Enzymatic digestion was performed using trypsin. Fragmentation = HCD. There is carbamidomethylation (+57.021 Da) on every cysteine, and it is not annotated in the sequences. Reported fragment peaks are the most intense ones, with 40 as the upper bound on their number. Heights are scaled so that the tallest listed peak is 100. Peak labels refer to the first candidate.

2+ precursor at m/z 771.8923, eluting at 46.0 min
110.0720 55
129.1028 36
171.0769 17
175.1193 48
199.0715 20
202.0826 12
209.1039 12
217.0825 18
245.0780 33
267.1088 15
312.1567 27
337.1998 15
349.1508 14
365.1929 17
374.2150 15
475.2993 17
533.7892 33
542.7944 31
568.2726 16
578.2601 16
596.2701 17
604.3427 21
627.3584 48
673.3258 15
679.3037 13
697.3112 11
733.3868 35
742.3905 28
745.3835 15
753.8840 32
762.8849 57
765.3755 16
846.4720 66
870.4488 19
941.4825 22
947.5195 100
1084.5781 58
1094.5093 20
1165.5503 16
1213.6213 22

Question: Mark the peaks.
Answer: 175.1193 y1+ +R | 475.2993 y4+ +TKA | 604.3427 y5+ +E | 733.3868 y6+ +E | 846.4720 y7+ +L | 947.5195 y8+ +T | 1084.5781 y9+ +H | 542.7944 y9++ | 1213.6213 y10+ +E | 217.0825 b2+ +ES | 596.2701 b5+ +LEH | 697.3112 b6+ +T | 533.7892 y9-H2O++ | 199.0715 b2-H2O+ | 312.1567 b3-H2O+ | 578.2601 b5-H2O+ | 679.3037 b6-H2O+ | 568.2726 a5+ | 762.8849 precursor-H2O++ | 267.1088 EH internal | 110.0720 imm H

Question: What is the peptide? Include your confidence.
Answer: ESLEHTLEETKAR
Probability correct: 0.99
Alternatives: nothing close

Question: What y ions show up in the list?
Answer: y1, y4, y5, y6, y7, y8, y9 and y10.